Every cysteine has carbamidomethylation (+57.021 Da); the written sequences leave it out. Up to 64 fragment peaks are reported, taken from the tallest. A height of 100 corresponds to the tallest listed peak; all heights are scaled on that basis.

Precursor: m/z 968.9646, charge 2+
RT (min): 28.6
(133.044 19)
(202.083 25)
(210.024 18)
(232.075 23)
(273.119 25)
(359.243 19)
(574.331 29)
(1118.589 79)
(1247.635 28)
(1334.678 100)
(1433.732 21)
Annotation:
133.044 → imm. C(cam)
202.083 → b2
232.075 → int. AC
273.119 → b3
359.243 → y3
574.331 → y5
1118.589 → y10
1247.635 → y11
1334.678 → y12
1433.732 → y13
Peptide: NSACAVSEGCTLLSQALR, high, 90%
Precursor error: +0.2 ppm
Cleavages seen: 8 of 17
Species: Homo sapiens
Precursor neutral mass: 1935.915 Da

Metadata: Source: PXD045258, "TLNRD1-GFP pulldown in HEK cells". The sample under study is from Homo sapiens. Recorded for this sample: strain: HEK293T; material: cell lysate; genotype: transient expression of GFP-TLNRD1; treatment: GFP-TLNRD1 bait; medium: DMEM with 10% fetal bovine serum; extract: GFP-Trap pulldown. Proteins were digested with trypsin. Spectra from Orbitrap Fusion Lumos, fragmentation method HCD.